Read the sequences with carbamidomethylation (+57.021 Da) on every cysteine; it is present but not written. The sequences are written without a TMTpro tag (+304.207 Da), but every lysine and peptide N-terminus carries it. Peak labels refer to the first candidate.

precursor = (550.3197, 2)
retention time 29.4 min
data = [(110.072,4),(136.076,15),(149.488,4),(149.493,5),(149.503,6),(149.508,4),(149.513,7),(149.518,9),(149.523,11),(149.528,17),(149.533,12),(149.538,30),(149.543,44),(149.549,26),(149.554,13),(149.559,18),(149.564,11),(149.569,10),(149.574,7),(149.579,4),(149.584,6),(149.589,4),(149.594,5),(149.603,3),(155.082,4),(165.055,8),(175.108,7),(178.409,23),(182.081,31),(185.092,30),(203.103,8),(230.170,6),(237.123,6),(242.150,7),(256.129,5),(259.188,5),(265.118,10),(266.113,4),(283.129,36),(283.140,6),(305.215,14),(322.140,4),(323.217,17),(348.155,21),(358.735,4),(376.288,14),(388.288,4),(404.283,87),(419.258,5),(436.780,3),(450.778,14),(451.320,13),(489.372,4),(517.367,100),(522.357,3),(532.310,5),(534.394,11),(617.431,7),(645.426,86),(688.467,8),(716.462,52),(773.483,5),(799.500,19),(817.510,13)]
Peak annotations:
517.367	b2
404.283	b1
645.426	b3
716.462	b4
283.129	y2
182.081	y1
185.092	int(TT-H2O)
799.500	b5-H2O
136.076	Imm-Y
305.215	whole tag
376.288	a1
817.510	b5
265.118	y2-H2O
203.103	int(TT)
688.467	a4
242.150	int(IQ)
617.431	a3
175.108	int(TT-CO)
489.372	a2
Proposed sequence: VIQATTY
Est. probability: 99%
Could also be: none
Precursor error: +0.3 ppm
Intensity explained: 56%
Bond coverage: 6 of 6
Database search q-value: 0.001
Source protein: Protein farnesyltransferase subunit beta (FNTB, P49356)
Residues: 408-414
Taxon: Homo sapiens
Cleavage: one end was not made by the enzyme
Order not fixed by the main ion series: none

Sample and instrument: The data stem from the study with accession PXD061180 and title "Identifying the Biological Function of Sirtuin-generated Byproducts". The analysed material came from Homo sapiens. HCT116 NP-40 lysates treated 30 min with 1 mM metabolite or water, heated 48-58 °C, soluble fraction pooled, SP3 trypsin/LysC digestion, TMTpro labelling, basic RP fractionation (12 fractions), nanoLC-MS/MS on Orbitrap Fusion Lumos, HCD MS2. The sample: strain: HCT116; material: cell lysate; extract: soluble fraction after 48-58 °C heat gradient; multiplexed treatments: water control, O-acetyl-ADP-ribose, ADP-ribose, nicotinamide, NAD, AMP (1 mM each). The protein sample was treated with trypsin for digestion. Peptides were fragmented with HCD and the spectra were recorded on Orbitrap Fusion Lumos.